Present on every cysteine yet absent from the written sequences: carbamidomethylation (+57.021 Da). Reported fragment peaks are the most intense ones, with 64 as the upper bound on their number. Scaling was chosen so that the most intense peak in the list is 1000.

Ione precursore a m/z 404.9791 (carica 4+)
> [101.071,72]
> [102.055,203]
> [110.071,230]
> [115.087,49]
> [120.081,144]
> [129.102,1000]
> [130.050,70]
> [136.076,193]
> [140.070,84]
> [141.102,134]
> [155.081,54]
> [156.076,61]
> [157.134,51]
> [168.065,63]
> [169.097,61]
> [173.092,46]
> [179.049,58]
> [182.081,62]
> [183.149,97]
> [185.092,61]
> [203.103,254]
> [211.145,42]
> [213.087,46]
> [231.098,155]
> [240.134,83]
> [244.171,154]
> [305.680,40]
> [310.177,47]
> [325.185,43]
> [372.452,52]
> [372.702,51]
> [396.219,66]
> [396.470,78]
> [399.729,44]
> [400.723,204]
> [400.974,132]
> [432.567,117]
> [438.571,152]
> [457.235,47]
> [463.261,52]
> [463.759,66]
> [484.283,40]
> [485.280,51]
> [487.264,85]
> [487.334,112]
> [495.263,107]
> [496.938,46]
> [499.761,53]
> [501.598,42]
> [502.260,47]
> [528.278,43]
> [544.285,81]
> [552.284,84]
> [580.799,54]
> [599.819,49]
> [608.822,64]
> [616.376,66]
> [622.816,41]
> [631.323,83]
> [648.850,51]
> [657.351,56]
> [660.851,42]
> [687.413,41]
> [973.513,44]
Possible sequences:
* KVKTSEEQAEAKRL (probable, 90%)
Formula: C68H121N21O24; Theoretical neutral mass: 1615.8893 Da; Error: -1.3 ppm; Explained intensity: 23%; Bonds covered: 6 of 13; Species: Homo sapiens; Observed mass: 1615.887 Da; Order not fixed by the main ion series: V2-K3, S5-Q8, A11-L14
Fragment ions: immonium Q 101.07 | immonium E 102.06 | b2-NH3 211.15 | y4++ 244.17 | y7-NH3++ 399.73 | prec-NH3++++ 400.72 | prec-NH3++++ 13C 400.97 | b8-NH3++ 457.24 | y8-H2O++ 463.76 | y4 487.33 | y13+++ 496.94 | y9-H2O++ 528.28 | y10++ 580.80 | y5 616.38 | y11++ 631.32 | y6 687.41

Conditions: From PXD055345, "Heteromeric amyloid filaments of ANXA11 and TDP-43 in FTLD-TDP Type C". The sample derives from Homo sapiens. Experimental condition: material: prefrontal cortex, sarkosyl-insoluble filament extract; clinical group: FTLD-TDP type C; extract: sarkosyl-insoluble, chymotrypsin digest; fraction: 1. The proteins were cleaved with chymotrypsin. Instrument: Q Exactive Plus; fragmentation: HCD.